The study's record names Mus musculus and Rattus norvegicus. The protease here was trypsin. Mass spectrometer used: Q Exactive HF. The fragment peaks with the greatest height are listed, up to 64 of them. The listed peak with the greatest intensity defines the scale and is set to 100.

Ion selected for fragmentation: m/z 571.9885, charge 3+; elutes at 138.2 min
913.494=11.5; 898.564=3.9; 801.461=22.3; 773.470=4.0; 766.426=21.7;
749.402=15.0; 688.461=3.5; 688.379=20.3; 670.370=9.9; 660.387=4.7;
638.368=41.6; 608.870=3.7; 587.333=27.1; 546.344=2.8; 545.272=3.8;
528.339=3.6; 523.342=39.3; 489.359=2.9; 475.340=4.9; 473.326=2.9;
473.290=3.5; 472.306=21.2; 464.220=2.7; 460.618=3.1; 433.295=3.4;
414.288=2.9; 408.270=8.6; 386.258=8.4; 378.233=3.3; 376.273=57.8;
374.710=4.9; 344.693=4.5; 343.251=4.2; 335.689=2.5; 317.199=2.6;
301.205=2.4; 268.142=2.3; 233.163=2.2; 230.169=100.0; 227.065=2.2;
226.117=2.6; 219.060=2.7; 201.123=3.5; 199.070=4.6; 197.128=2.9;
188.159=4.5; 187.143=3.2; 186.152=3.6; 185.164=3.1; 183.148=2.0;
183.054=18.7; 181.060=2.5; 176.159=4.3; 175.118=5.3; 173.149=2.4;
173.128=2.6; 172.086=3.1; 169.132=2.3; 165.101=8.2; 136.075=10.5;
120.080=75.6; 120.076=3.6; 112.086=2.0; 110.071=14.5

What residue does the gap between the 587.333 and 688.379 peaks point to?
Gap 101.046: threonine (T), residue mass 101.048.

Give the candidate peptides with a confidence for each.
- NK[TMT6plex]DTLFQDFK[TMT6plex] (99%)

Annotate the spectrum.
* 120.080 = immonium F
* 230.169 = cleaved tag
* 335.689 = b4-H2O²⁺
* 344.693 = b4²⁺
* 374.710 = y4-H2O²⁺
* 376.273 = y1
* 472.306 = b2
* 473.290 = internal-K[TMT6plex]D
* 523.342 = y2
* 587.333 = b3
* 638.368 = y3
* 660.387 = a4
* 670.370 = b4-H2O
* 688.379 = b4
* 749.402 = y4-NH3
* 766.426 = y4
* 773.470 = a5
* 801.461 = b5
* 913.494 = y5

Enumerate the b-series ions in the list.
b2, b3, b4 and b5.